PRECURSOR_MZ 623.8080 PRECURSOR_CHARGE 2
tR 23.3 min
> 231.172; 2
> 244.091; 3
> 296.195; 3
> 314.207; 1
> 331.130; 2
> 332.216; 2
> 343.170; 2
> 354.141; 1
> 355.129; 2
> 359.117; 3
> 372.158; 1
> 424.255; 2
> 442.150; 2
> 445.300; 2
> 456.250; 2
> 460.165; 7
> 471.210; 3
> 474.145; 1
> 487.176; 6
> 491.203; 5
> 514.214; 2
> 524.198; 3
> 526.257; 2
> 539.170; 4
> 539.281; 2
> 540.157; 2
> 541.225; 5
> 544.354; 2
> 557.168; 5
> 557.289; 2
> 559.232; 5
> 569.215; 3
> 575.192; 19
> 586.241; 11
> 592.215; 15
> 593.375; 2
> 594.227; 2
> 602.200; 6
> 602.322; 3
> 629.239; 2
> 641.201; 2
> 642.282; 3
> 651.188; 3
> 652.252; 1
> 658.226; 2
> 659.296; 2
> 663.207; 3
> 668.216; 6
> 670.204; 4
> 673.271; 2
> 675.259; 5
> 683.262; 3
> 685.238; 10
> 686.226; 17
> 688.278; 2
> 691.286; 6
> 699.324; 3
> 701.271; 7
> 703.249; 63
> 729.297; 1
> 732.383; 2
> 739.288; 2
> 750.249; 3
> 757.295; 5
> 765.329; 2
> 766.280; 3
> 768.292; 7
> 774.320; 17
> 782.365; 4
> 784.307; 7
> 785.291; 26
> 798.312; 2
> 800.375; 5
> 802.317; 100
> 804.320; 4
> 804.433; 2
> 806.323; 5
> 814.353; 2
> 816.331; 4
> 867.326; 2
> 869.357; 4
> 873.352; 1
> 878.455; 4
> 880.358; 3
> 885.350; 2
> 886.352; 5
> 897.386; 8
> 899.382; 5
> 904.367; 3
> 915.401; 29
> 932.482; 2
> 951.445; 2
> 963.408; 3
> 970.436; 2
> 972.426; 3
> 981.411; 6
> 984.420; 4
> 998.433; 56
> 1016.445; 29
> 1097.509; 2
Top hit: TDDQDQVITVL 99%
PTMs: none | Formula: C52H87N13O22 | Theoretical neutral mass: 1245.6089 Da | Matched intensity: 62% | Bond coverage: 6 of 10 | Taxon: Caulobacter vibrioides | Cleavage: one end was not made by the enzyme | Residues whose order the peaks leave open: T1-Q4, V10-L11
Labelled peaks: 231.172 y2, 332.216 y3, 445.300 y4, 460.165 b4, 575.192 b5, 703.249 b6, 802.317 b7, 915.401 b8, 1016.445 b9, 314.207 y3-H2O, 442.150 b4-H2O, 685.238 b6-H2O, 686.226 b6-NH3, 784.307 b7-H2O, 785.291 b7-NH3, 897.386 b8-H2O, 998.433 b9-H2O, 1097.509 b10-H2O, 675.259 a6, 774.320 a7, 244.091 internal DQ, 359.117 internal DDQ, 474.145 internal DDQD, 487.176 internal DQDQ

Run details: Peptides were generated by digestion with trypsin. Data acquired on timsTOF Pro.